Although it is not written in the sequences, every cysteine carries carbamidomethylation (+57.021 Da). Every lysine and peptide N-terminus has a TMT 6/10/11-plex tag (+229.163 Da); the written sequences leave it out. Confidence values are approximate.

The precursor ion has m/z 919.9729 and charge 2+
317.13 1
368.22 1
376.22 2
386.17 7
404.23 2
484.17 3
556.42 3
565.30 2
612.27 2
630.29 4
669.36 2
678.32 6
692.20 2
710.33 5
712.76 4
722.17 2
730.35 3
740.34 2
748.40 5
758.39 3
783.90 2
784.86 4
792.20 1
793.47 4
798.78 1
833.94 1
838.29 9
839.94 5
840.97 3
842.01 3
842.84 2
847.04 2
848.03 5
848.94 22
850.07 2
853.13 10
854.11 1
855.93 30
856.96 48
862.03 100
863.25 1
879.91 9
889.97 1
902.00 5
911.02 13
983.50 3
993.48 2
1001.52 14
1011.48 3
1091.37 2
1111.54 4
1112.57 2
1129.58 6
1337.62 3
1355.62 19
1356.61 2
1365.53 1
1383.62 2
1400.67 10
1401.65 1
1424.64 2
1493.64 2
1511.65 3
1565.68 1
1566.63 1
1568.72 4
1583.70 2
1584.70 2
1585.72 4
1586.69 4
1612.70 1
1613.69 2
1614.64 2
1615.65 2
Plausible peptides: {"SS[Phospho]PEQPRPSTSK": "very high"}
PTMs: phosphorylation on S2; Chemical formula: C69[13C]8H130N19[15N]2O28P; Theoretical neutral mass: 1837.9341 Da; Error: -1.5 ppm; Share of listed intensity explained: 27%; Backbone bonds with an ion: 6 of 11; Neutral mass: 1837.931 Da; Residues the ladder does not order: P3-E4, P6-R7, P8-S11
Peaks accounted for: 376.22 y1 | 748.40 y5 | 1001.52 y7 | 1129.58 y8 | 565.30 y8^2 | 1355.62 y10 | 678.32 y10^2 | 317.13 b1 | 484.17 b2 | 710.33 b4 | 838.29 b5 | 730.35 y5-H2O | 983.50 y7-H2O | 1111.54 y8-H2O | 1337.62 y10-H2O | 669.36 y10-H2O^2 | 1424.64 y11-H3PO4 | 712.76 y11-H3PO4^2 | 386.17 b2-H3PO4 | 612.27 b4-H3PO4 | 692.20 b4-H2O | 740.34 b5-H3PO4 | 993.48 b7-H3PO4 | 911.02 prec-H2O^2 | 1356.61 y10 iso1

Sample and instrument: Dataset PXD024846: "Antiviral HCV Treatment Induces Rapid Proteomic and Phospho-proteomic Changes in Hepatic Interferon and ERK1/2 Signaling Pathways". The sample comes from Homo sapiens. Conditions of this sample: material: liver biopsy; clinical group: chronic hepatitis C virus infection; treatment: before and after direct-acting antiviral therapy mixed in TMT plex. The spectra were recorded on Orbitrap Fusion. Fragment m/z values are accurate only to about 0.5.